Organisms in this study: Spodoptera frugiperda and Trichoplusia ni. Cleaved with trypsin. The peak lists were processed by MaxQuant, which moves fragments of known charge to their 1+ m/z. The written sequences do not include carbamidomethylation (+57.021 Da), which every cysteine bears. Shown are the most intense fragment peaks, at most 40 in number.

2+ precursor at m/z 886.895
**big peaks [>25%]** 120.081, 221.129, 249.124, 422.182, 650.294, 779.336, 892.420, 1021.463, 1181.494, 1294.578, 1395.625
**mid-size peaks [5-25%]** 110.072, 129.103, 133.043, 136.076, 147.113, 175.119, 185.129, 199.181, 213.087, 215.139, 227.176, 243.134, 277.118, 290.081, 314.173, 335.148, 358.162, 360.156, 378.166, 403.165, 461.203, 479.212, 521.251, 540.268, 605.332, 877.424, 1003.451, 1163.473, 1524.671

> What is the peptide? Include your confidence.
{"TFETLCELEEVSCR": "99%"}

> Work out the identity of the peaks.
175.119,y1+
335.148,y2+
422.182,y3+
521.251,y4+
650.294,y5+
779.336,y6+
892.420,y7+
1021.463,y8+
1181.494,y9+
1294.578,y10+
1395.625,y11+
1524.671,y12+
249.124,b2+
378.166,b3+
479.212,b4+
1003.451,y8-H2O+
1163.473,y9-H2O+
360.156,b3-H2O+
461.203,b4-H2O+
221.129,a2+
215.139,internal TL
243.134,internal EL
277.118,internal FE
290.081,internal CE
358.162,internal EEV
403.165,internal LCE
120.081,imm. F
133.043,imm. C(cam)

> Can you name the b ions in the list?
b2, b3 and b4.

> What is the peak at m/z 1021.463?
The annotation at m/z 1021.463 is y8+, which stands for the last 8 residues (ELEEVSCR), charge 1+.

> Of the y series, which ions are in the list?
y1, y2, y3, y4, y5, y6, y7, y8, y9, y10, y11 and y12.